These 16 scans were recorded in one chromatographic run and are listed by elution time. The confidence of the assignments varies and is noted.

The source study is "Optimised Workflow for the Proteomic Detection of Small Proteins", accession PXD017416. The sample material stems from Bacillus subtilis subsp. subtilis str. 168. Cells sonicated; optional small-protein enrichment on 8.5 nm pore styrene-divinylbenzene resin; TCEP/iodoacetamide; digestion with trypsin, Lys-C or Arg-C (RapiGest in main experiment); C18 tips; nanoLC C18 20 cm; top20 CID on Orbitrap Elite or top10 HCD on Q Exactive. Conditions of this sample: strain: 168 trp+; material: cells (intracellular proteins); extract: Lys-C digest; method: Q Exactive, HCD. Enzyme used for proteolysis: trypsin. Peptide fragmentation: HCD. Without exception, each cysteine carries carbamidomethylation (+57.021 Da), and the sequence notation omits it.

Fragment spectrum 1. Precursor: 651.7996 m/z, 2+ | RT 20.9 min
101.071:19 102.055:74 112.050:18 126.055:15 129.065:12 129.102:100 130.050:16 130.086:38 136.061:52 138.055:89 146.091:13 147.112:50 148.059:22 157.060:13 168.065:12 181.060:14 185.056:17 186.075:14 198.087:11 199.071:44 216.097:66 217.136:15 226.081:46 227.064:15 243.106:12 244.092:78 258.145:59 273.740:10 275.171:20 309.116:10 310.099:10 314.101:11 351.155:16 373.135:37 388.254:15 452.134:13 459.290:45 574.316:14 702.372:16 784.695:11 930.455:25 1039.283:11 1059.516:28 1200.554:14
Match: NEENNQDALQK - 99%
Bonds covered: 8 of 10; Termini: one end was not made by the enzyme
Fragment ions:
147.112  y(1)
275.171  y(2)
388.254  y(3)
459.290  y(4)
574.316  y(5)
702.372  y(6)
930.455  y(8)
1059.516  y(9)
244.092  b(2)
373.135  b(3)
129.102  y(1)-18
130.086  y(1)-17
258.145  y(2)-17
226.081  b(2)-18
227.064  b(2)-17
216.097  a(2)
243.106  NQ internal
101.071  imm(Q)
102.055  imm(E)

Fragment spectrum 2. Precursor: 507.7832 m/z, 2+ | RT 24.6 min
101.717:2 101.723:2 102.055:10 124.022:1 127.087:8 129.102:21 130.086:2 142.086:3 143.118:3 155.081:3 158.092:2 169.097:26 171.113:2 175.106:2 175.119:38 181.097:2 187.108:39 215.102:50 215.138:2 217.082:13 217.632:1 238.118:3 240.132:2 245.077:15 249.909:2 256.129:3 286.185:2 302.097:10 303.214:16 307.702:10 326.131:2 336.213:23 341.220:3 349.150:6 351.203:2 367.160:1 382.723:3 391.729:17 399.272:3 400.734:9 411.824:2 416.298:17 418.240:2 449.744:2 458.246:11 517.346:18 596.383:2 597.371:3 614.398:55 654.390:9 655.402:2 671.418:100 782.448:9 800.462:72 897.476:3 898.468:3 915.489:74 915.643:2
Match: VDEGPTLKR - 99%
Bonds covered: 8 of 8; Termini: one end was not made by the enzyme
Fragment ions:
175.119  y(1)
303.214  y(2)
416.298  y(3)
517.346  y(4)
614.398  y(5)
307.702  y(5)(2+)
671.418  y(6)
336.213  y(6)(2+)
800.462  y(7)
400.734  y(7)(2+)
915.489  y(8)
458.246  y(8)(2+)
215.102  b(2)
158.092  y(1)-17
286.185  y(2)-17
399.272  y(3)-17
596.383  y(5)-18
597.371  y(5)-17
654.390  y(6)-17
782.448  y(7)-18
391.729  y(7)-18(2+)
897.476  y(8)-18
898.468  y(8)-17
326.131  b(3)-18
187.108  a(2)
127.087  GP-28 internal
155.081  GP internal
215.138  TL internal
217.082  DE-28 internal
238.118  GPT-18 internal
245.077  DE internal
256.129  GPT internal
302.097  DEG internal
102.055  imm(E)

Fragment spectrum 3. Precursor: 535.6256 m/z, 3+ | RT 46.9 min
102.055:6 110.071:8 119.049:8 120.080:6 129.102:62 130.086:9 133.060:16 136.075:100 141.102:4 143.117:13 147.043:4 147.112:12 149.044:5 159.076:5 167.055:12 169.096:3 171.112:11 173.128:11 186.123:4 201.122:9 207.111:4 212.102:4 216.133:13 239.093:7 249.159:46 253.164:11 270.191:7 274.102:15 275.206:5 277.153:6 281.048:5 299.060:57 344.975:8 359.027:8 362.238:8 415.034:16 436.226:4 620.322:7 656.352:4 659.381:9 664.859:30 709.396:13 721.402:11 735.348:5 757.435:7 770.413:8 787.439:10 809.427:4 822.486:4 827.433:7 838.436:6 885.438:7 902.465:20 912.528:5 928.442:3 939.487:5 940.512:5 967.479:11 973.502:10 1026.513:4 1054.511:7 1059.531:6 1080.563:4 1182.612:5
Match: YIIRPNIDEESKK - 99%
Bonds covered: 9 of 12; Termini: one end was not made by the enzyme
Fragment ions:
147.112  y(1)
275.206  y(2)
362.238  y(3)
620.322  y(5)
735.348  y(6)
1059.531  y(9)
664.859  y(11)(2+)
721.402  y(12)(2+)
277.153  b(2)
757.435  b(6)
129.102  y(1)-18
130.086  y(1)-17
656.352  y(11)-17(2+)
249.159  a(2)
102.055  imm(E)
136.075  imm(Y)

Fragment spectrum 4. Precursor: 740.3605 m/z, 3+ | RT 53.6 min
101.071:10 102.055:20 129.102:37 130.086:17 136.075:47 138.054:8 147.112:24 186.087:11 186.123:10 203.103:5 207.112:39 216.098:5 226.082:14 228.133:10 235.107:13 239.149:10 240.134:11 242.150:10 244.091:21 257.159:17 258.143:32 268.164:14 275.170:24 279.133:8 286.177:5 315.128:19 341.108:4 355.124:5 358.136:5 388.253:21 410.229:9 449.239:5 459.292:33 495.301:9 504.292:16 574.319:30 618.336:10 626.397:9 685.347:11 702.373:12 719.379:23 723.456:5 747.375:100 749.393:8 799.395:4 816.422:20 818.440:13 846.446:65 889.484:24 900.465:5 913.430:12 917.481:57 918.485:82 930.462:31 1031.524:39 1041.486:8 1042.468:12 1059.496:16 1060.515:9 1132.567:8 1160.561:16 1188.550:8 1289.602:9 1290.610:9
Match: AYIRNEVANEENNQDALQK - 99%
Bonds covered: 16 of 18; Termini: one end was not made by the enzyme
Fragment ions:
147.112  y(1)
275.170  y(2)
388.253  y(3)
459.292  y(4)
574.319  y(5)
702.373  y(6)
816.422  y(7)
930.462  y(8)
1059.496  y(9)
1188.550  y(10)
235.107  b(2)
504.292  b(4)
618.336  b(5)
747.375  b(6)
846.446  b(7)
917.481  b(8)
1031.524  b(9)
1160.561  b(10)
1289.602  b(11)
129.102  y(1)-18
130.086  y(1)-17
257.159  y(2)-18
258.143  y(2)-17
685.347  y(6)-17
799.395  y(7)-17
913.430  y(8)-17
1041.486  y(9)-18
1042.468  y(9)-17
900.465  b(8)-17
207.112  a(2)
719.379  a(6)
889.484  a(8)
1132.567  a(10)
186.087  AN internal
216.098  NE-28 internal
226.082  NE-18 internal
242.150  LQ internal
244.091  NE internal
315.128  ANE internal
358.136  ENN internal
101.071  imm(Q)
102.055  imm(E)
136.075  imm(Y)
1290.610  b(11) isotope

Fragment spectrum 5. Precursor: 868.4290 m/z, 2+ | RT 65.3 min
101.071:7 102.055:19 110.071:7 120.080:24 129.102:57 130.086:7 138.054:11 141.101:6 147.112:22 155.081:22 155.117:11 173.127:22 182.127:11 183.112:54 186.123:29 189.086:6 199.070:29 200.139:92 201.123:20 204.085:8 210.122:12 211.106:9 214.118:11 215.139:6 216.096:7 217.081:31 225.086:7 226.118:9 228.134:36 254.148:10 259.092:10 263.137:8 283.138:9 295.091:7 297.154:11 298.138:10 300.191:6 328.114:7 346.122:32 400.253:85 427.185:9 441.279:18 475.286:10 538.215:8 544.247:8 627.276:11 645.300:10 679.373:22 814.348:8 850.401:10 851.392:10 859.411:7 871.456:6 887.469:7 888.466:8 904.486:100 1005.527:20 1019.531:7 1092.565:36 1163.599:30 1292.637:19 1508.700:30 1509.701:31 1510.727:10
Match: QVSEEASTPQGFNTLK - 99%
Bonds covered: 9 of 15; Termini: one end was not made by the enzyme
Fragment ions:
147.112  y(1)
475.286  y(4)
679.373  y(6)
904.486  y(8)
1005.527  y(9)
1092.565  y(10)
1163.599  y(11)
1292.637  y(12)
1508.700  y(14)
228.134  b(2)
129.102  y(1)-18
130.086  y(1)-17
887.469  y(8)-17
210.122  b(2)-18
211.106  b(2)-17
297.154  b(3)-18
298.138  b(3)-17
427.185  b(4)-17
814.348  b(8)-18
101.071  a(1)
200.139  a(2)
859.411  precursor-18(2+)
189.086  ST internal
199.070  SE-18 internal
215.139  TL internal
216.096  NT internal
217.081  SE internal
226.118  PQ internal
259.092  EE internal
283.138  PQG internal
328.114  SEE-18 internal
346.122  SEE internal
544.247  PQGFN internal
645.300  PQGFNT internal
102.055  imm(E)
120.080  imm(F)
888.466  y(8)-17 isotope
1509.701  y(14) isotope

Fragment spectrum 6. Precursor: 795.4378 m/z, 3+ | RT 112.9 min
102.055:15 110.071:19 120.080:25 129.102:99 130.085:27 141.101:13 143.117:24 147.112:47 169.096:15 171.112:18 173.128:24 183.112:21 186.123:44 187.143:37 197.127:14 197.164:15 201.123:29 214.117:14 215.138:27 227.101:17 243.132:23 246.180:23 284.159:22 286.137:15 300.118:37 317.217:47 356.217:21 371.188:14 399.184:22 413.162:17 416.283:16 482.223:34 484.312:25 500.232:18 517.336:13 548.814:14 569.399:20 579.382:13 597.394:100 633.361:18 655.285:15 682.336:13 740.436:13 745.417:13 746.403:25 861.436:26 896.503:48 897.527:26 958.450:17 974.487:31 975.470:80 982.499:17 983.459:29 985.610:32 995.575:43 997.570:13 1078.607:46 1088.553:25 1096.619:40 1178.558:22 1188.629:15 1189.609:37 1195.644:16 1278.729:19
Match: KLLEIPSDVTVTLNDNN(+0.98)TVAVK - 55% / KLLEIPSDVTVTLNDN(+0.98)NTVAVK - 40%
The peaks do not settle the modification site.
Fragment ions, taking the likeliest candidate:
147.112  y(1)
246.180  y(2)
317.217  y(3)
416.283  y(4)
517.336  y(5)
746.403  y(7)
861.436  y(8)
975.470  y(9)
1088.553  y(10)
1189.609  y(11)
484.312  b(4)
597.394  b(5)
896.503  b(8)
995.575  b(9)
1096.619  b(10)
548.814  b(10)(2+)
129.102  y(1)-18
130.085  y(1)-17
958.450  y(9)-17
579.382  b(5)-18
1078.607  b(10)-18
1278.729  b(12)-18
569.399  a(5)
143.117  VA-28 internal
171.112  VA internal
173.128  VT-28 internal
183.112  VT-18 internal
187.143  TL-28 internal
197.127  TL-18 internal
201.123  VT internal
215.138  TL internal
243.132  LE internal
300.118  PSD internal
356.217  LLE internal
399.184  PSDV internal
500.232  PSDVT internal
102.055  imm(E)

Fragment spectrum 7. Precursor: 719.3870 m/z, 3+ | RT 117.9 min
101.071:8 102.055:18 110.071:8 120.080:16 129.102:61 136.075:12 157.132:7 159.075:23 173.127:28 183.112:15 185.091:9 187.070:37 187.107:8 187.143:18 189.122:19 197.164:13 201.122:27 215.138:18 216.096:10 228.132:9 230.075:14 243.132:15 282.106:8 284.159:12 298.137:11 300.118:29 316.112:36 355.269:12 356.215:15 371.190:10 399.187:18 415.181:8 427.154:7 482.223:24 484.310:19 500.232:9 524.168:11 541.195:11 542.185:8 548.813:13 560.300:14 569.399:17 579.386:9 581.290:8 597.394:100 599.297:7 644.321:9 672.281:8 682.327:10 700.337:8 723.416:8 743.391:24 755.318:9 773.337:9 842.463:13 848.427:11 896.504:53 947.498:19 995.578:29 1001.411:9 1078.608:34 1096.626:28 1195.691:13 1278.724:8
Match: KLLEIPSDVTVTLNDNNTVA - 90%
Bonds covered: 8 of 19; Termini: one end was not made by the enzyme
Fragment ions:
189.122  y(2)
355.269  b(3)
484.310  b(4)
597.394  b(5)
896.504  b(8)
995.578  b(9)
1096.626  b(10)
548.813  b(10)(2+)
1195.691  b(11)
579.386  b(5)-18
1078.608  b(10)-18
1278.724  b(12)-18
569.399  a(5)
282.106  PSD-18 internal
300.118  PSD internal
356.215  LLE internal
399.187  PSDV internal
500.232  PSDVT internal
599.297  PSDVTV internal
102.055  imm(E)

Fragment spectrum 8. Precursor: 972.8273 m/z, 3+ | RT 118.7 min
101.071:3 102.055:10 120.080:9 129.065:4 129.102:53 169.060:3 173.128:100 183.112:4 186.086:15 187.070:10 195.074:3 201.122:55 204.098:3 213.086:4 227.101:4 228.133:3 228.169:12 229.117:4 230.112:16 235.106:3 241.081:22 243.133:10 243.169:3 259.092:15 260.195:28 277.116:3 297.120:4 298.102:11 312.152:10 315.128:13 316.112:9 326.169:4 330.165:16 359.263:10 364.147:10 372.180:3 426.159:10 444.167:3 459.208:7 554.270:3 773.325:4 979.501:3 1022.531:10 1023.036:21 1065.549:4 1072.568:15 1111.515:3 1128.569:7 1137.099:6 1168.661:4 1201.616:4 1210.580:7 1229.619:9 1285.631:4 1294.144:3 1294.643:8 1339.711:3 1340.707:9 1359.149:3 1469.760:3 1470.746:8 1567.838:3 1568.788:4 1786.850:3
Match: SLEEGQEVSFEIVEGN(+0.98)RGPQASNVVKL - 55% / SLEEGQEVSFEIVEGNRGPQASN(+0.98)VVKL - 15% / SLEEGQEVSFEIVEGNRGPQ(+0.98)ASNVVKL - 15%
The peaks do not settle the modification site.
Fragment ions, taking the likeliest candidate:
260.195  y(2)
359.263  y(3)
1168.661  y(11)
1340.707  y(13)
1469.760  y(14)
979.501  y(18)(2+)
1023.036  y(19)(2+)
1072.568  y(20)(2+)
1137.099  y(21)(2+)
1229.619  y(23)(2+)
1294.144  y(24)(2+)
201.122  b(2)
330.165  b(3)
459.208  b(4)
773.325  b(7)
243.169  y(2)-17
1128.569  y(21)-17(2+)
1285.631  y(24)-17(2+)
183.112  b(2)-18
312.152  b(3)-18
173.128  a(2)
169.060  EG-18 internal
186.086  GQ internal
187.070  EG internal
228.169  VK internal
229.117  EV internal
235.106  SF internal
241.081  EE-18 internal
243.133  LE internal
259.092  EE internal
277.116  FE internal
297.120  EGQ-18 internal
298.102  EEG-18 internal
315.128  EGQ internal
316.112  EEG internal
364.147  SFE internal
444.167  EEGQ internal
101.071  imm(Q)
102.055  imm(E)
120.080  imm(F)
1294.643  y(24)(2+) isotope

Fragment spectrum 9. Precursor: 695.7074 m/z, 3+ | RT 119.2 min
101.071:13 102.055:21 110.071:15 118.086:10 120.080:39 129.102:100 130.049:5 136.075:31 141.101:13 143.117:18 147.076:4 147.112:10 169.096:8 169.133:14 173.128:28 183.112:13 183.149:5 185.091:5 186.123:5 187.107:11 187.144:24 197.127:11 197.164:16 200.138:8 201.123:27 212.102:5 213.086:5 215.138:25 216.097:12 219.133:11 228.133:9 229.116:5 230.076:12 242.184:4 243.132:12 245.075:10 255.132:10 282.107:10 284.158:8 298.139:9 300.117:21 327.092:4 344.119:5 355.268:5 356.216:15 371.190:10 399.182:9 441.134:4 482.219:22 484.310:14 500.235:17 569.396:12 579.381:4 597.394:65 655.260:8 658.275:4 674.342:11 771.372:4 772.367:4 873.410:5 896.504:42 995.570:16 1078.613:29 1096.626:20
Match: KLLEIPSDVTVTLNDNNTV - 99%
Bonds covered: 9 of 18; Termini: one end was not made by the enzyme
Fragment ions:
118.086  y(1)
219.133  y(2)
242.184  b(2)
355.268  b(3)
484.310  b(4)
597.394  b(5)
896.504  b(8)
995.570  b(9)
1096.626  b(10)
201.123  y(2)-18
658.275  y(6)-18
169.133  b(3)-18(2+)
579.381  b(5)-18
1078.613  b(10)-18
569.396  a(5)
282.107  PSD-18 internal
300.117  PSD internal
344.119  NDN internal
356.216  LLE internal
500.235  PSDVT internal
102.055  imm(E)

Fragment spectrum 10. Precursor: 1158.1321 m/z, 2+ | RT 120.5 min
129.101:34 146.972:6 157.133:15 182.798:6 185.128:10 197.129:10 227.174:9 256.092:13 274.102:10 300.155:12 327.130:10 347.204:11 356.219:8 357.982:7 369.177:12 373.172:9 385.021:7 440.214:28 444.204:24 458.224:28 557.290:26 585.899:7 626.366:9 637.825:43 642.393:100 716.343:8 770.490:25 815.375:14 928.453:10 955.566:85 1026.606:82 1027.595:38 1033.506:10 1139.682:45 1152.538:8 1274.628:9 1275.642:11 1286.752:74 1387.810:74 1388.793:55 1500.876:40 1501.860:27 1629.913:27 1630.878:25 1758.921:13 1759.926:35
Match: AIDSAVEELTFIAGQKPVVTRA - 99%
Bonds covered: 14 of 21; Termini: one end was not made by the enzyme
Fragment ions:
347.204  y(3)
642.393  y(6)
770.490  y(7)
955.566  y(9)
1026.606  y(10)
1139.682  y(11)
1286.752  y(12)
1387.810  y(13)
1500.876  y(14)
1629.913  y(15)
185.128  b(2)
300.155  b(3)
458.224  b(5)
557.290  b(6)
815.375  b(8)
928.453  b(9)
369.177  b(4)-18
440.214  b(5)-18
157.133  a(2)
197.129  PV internal
256.092  DSA-18 internal
274.102  DSA internal
373.172  DSAV internal

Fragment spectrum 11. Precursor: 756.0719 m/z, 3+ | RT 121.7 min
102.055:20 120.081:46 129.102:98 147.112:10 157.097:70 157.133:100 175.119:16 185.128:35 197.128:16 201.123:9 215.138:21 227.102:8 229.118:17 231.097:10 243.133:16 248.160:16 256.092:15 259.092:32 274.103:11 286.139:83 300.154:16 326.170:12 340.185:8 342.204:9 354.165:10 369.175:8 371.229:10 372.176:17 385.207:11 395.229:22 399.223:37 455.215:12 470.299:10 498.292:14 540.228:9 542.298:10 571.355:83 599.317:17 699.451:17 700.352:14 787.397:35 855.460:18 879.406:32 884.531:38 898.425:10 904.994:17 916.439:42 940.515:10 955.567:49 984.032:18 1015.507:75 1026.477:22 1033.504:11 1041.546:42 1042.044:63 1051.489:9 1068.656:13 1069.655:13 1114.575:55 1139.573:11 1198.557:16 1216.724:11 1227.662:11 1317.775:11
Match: AIDSAVEELTFIAGQKPVVTR with a sodium ion in place of a proton (+21.982 Da); the site is not settled - 90%
Fragment ions:
175.119  y(1)
571.355  y(5)
699.451  y(6)
884.531  y(8)
955.567  y(9)
1068.656  y(10)
855.460  y(15)(2+)
904.994  y(16)(2+)
940.515  y(17)(2+)
984.032  y(18)(2+)
1041.546  y(19)(2+)
185.128  b(2)
300.154  b(3)
1051.489  b(10)
1198.557  b(11)
369.175  b(4)-18
157.133  a(2)
256.092  DSA-18 internal
274.103  DSA internal
102.055  imm(E)
120.081  imm(F)
1042.044  y(19)(2+) isotope
1069.655  y(10) isotope

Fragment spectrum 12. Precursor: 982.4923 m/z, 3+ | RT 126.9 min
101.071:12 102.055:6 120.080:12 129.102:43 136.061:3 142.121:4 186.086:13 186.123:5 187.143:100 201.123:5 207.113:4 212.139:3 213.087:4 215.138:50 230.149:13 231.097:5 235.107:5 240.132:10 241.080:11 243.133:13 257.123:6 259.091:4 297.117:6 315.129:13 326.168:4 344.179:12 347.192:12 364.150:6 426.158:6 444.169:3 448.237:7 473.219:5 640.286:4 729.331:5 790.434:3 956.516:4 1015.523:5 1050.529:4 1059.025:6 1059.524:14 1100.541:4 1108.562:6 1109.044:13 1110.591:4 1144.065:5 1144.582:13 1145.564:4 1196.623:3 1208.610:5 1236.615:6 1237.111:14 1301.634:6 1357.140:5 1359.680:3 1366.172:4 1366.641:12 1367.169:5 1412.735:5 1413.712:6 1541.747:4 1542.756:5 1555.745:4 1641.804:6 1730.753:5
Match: TLEEGQAVSFEIVEGN(+0.98)RGPQAANVTKEA - 30% / TLEEGQAVSFEIVEGNRGPQAAN(+0.98)VTKEA - 30% / TLEEGQAVSFEIVEGNRGPQ(+0.98)AANVTKEA - 25%
The peaks do not settle the modification site.
Fragment ions, taking the likeliest candidate:
347.192  y(3)
448.237  y(4)
1413.712  y(14)
1542.756  y(15)
1641.804  y(16)
1059.524  y(20)(2+)
1109.044  y(21)(2+)
1144.582  y(22)(2+)
1208.610  y(23)(2+)
1237.111  y(24)(2+)
1301.634  y(25)(2+)
1366.172  y(26)(2+)
215.138  b(2)
344.179  b(3)
473.219  b(4)
729.331  b(7)
1050.529  y(20)-18(2+)
1100.541  y(21)-17(2+)
1357.140  y(26)-18(2+)
326.168  b(3)-18
640.286  b(6)-18
187.143  a(2)
186.086  GQ internal
201.123  VT internal
207.113  SF-28 internal
212.139  TK-18 internal
230.149  TK internal
231.097  EE-28 internal
235.107  SF internal
241.080  EE-18 internal
243.133  LE internal
257.123  GQA internal
259.091  EE internal
297.117  EGQ-18 internal
315.129  EGQ internal
364.150  SFE internal
444.169  EEGQ internal
101.071  imm(Q)
102.055  imm(E)
120.080  imm(F)

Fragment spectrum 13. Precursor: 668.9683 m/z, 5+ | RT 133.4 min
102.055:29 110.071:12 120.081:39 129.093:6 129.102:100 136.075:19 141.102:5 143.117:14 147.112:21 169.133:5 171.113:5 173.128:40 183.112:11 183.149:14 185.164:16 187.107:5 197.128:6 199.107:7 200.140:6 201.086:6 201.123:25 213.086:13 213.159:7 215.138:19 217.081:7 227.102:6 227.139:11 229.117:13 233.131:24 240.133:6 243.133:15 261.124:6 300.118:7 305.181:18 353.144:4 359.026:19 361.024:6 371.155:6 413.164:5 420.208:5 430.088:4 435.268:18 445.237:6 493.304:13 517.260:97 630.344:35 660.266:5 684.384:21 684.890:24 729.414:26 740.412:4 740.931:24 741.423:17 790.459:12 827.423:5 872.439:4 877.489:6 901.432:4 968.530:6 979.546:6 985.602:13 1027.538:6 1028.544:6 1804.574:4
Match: M(+15.99)LKPLGDRVVIELVESEEKTASGIVLPDSAK picked at isotope +1 - 90%
Bonds covered: 11 of 30
Fragment ions:
147.112  y(1)
305.181  y(3)
420.208  y(4)
517.260  y(5)
630.344  y(6)
729.414  y(7)
261.124  b(2)
684.384  b(12)(2+)
740.931  b(13)(2+)
790.459  b(14)(2+)
1027.538  b(18)(2+)
129.102  y(1)-18
200.140  y(2)-18
201.123  y(2)-17
968.530  y(10)-18
872.439  y(17)-17(2+)
197.128  b(2)-64
233.131  a(2)
300.118  PDS internal
371.155  PDSA internal
102.055  imm(E)
684.890  b(12)(2+) isotope

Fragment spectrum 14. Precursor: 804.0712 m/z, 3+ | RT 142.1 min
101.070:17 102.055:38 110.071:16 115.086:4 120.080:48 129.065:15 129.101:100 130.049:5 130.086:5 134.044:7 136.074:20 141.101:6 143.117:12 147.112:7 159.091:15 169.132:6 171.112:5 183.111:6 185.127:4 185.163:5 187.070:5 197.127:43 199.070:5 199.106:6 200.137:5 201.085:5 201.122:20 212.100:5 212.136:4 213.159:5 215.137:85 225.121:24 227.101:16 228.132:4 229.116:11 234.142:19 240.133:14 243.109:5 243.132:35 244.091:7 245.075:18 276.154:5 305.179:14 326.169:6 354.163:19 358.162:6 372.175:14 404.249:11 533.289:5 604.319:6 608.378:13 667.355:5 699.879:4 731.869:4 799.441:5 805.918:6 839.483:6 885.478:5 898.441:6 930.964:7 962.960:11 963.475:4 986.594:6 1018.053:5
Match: EIELEDAFENM(+15.99)GAKLVAEVASK picked at isotope +1 - 99%
Bonds covered: 12 of 21
Fragment ions:
147.112  y(1)
234.142  y(2)
305.179  y(3)
404.249  y(4)
533.289  y(5)
604.319  y(6)
667.355  y(13)(2+)
731.869  y(14)(2+)
898.441  y(17)(2+)
962.960  y(18)(2+)
243.132  b(2)
372.175  b(3)
129.101  y(1)-18
130.086  y(1)-17
699.879  y(14)-64(2+)
930.964  y(18)-64(2+)
225.121  b(2)-18
354.163  b(3)-18
102.055  a(1)
215.137  a(2)
101.070  GA-28 internal
129.065  GA internal
143.117  VA-28 internal
171.112  VA internal
185.163  LV-28 internal
187.070  DA internal
200.137  AK internal
201.085  AE internal
201.122  EV-28 internal
213.159  LV internal
229.116  EV internal
244.091  EN internal
245.075  ED internal
120.080  imm(F)

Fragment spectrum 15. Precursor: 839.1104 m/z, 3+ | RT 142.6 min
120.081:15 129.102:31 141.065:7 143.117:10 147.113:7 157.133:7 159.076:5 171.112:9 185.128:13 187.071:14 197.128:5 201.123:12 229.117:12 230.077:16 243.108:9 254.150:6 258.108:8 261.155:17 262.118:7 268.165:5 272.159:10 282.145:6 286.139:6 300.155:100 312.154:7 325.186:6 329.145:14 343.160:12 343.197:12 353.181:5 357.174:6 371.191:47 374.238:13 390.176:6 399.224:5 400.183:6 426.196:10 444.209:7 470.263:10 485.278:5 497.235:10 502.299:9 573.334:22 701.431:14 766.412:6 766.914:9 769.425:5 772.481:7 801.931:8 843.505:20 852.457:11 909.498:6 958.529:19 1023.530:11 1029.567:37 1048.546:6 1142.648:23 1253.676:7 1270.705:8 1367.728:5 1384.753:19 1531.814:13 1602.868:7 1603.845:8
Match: ADLAVNDLTAFNQLADAAKAQLNK - 99%
Bonds covered: 19 of 23; Termini: one end was not made by the enzyme
Fragment ions:
147.113  y(1)
261.155  y(2)
374.238  y(3)
502.299  y(4)
573.334  y(5)
701.431  y(6)
843.505  y(8)
958.529  y(9)
1029.567  y(10)
1142.648  y(11)
1270.705  y(12)
1384.753  y(13)
1531.814  y(14)
766.412  y(14)(2+)
1602.868  y(15)
801.931  y(15)(2+)
852.457  y(16)(2+)
1023.530  y(19)(2+)
187.071  b(2)
300.155  b(3)
371.191  b(4)
470.263  b(5)
129.102  y(1)-18
1253.676  y(12)-17
1367.728  y(13)-17
282.145  b(3)-18
353.181  b(4)-18
159.076  a(2)
272.159  a(3)
343.197  a(4)
143.117  AV-28 internal
157.133  LA-28 internal
171.112  AV internal
185.128  LA internal
201.123  DL-28 internal
229.117  DL internal
230.077  ND internal
243.108  NQ internal
258.108  ADA internal
262.118  FN internal
329.145  VND internal
343.160  NDL internal
390.176  FNQ internal
399.224  DLAV internal
400.183  AVND internal
444.209  NDLT internal
120.081  imm(F)
766.914  y(14)(2+) isotope

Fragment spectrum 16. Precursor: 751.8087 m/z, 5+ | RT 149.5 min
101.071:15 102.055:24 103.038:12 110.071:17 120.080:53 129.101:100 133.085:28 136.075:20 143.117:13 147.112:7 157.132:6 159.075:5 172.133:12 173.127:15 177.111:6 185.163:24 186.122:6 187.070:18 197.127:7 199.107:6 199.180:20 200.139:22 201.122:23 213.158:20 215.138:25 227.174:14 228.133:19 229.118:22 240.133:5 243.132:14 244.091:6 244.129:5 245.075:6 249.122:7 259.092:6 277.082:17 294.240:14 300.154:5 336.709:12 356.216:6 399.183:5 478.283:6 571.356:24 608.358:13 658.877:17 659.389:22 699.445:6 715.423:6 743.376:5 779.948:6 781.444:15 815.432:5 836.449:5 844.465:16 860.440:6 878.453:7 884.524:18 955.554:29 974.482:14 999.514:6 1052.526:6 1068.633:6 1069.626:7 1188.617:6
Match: IVINMGVGDAVQNAKAIDSAVEELTFIAGQKPVVTR picked at isotope +1 - 45% / IVIN(+0.98)MGVGDAVQNAKAIDSAVEELTFIAGQKPVVTR - 20% / IVINMGVGDAVQN(+0.98)AKAIDSAVEELTFIAGQKPVVTR - 15%
Deamidation and a 13C precursor both add about 1 Da.
Fragment ions, taking the likeliest candidate:
571.356  y(5)
699.445  y(6)
884.524  y(8)
955.554  y(9)
478.283  y(9)(2+)
1068.633  y(10)
608.358  y(11)(2+)
658.877  y(12)(2+)
715.423  y(13)(2+)
779.948  y(14)(2+)
844.465  y(15)(2+)
213.158  b(2)
1052.526  b(11)-17
185.163  a(2)
244.091  GDA internal
300.154  AID internal
101.071  imm(Q)
102.055  imm(E)
120.080  imm(F)